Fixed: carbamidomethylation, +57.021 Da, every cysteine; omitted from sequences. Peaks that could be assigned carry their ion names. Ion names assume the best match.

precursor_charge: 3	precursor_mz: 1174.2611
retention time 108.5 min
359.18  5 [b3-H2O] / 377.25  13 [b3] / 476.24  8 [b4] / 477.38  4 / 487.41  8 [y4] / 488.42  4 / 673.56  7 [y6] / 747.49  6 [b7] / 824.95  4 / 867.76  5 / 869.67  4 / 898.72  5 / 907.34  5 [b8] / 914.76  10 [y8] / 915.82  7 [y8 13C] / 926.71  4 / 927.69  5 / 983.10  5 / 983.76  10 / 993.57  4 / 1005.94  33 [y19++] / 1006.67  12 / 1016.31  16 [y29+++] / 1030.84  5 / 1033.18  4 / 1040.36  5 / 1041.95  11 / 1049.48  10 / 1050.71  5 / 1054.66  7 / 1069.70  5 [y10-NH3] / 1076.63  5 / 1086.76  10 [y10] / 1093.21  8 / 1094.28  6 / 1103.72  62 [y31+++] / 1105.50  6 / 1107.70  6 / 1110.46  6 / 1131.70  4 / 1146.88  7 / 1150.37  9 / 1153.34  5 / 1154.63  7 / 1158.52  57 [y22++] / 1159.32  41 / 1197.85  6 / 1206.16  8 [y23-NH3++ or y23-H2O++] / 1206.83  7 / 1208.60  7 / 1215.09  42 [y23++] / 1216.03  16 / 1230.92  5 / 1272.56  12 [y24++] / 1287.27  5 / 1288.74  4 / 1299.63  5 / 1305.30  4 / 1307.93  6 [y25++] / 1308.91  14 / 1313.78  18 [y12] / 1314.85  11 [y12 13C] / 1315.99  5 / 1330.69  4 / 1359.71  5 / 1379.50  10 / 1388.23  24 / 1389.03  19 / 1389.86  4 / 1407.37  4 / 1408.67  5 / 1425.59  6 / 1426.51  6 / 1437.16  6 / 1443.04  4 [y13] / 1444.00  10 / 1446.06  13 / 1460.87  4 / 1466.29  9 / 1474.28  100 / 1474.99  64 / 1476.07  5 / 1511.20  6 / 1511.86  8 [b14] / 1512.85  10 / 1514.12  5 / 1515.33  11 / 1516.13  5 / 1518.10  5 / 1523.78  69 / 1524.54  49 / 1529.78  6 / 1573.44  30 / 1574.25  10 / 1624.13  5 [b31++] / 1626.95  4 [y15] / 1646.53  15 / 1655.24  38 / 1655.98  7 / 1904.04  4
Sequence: NVYVVGDCADLPHAPSAQLAEVQGDQIADVLKK 0.99
Mods: only the fixed ones
Mass error: -1.5 ppm
Matched intensity: 30%
Neutral mass: 3519.761 Da
Order taken from the database: N1-V2, V5-D7, P12-A14, P15-Q18, L19-A20, V22-Q23, G24-D25, Q26-I27, A28-D29, V30-L31

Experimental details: Sample organism: Staphylococcus aureus subsp. aureus str. Newman. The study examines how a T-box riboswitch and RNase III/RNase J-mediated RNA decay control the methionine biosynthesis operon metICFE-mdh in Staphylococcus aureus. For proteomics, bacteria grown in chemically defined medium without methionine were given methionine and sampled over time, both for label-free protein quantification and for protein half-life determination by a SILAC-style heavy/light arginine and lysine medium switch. Cleaved with trypsin. Fragmentation type: CID. MS2 resolution: low (0.5 m/z tolerance).